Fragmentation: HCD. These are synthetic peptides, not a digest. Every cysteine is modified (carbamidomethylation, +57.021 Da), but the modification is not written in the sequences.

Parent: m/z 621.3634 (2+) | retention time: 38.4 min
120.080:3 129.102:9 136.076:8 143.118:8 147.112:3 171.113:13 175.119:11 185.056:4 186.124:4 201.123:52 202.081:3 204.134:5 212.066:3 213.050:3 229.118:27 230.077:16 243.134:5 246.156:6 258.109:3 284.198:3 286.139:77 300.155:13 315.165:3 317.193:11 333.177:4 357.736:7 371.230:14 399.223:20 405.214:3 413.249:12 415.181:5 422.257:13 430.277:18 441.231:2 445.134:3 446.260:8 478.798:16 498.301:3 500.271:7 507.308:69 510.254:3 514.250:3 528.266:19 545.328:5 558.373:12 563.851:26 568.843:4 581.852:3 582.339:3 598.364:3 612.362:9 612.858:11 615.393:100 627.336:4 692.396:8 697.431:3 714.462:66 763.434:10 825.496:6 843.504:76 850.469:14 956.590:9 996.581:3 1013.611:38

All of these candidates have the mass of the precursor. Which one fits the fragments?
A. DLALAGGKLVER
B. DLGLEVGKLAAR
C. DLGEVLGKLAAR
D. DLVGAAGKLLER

B, namely DLGLEVGKLAAR.

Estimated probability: 99%
Interpreted peaks: 143.118: int. LG-28 | 171.113: int. LG | 175.119: y1 | 186.124: int. GK | 201.123: a2 | 229.118: b2 | 243.134: int. LE | 246.156: y2 | 284.198: int. LGL | 286.139: b3 | 300.155: int. GLE | 317.193: y3 | 357.736: y7^2+ | 371.230: a4 | 399.223: b4 | 413.249: y4-17 | 422.257: y8^2+ | 430.277: y4 | 478.798: y9^2+ | 498.301: y10-18^2+ | 500.271: a5 | 507.308: y10^2+ | 510.254: b5-18 | 528.266: b5 | 558.373: y5 | 563.851: y11^2+ | 598.364: y6-17 | 612.362: precursor-18^2+ | 615.393: y6 | 627.336: b6 | 697.431: y7-17 | 714.462: y7 | 825.496: y8-18 | 843.504: y8 | 956.590: y9 | 996.581: b10 | 1013.611: y10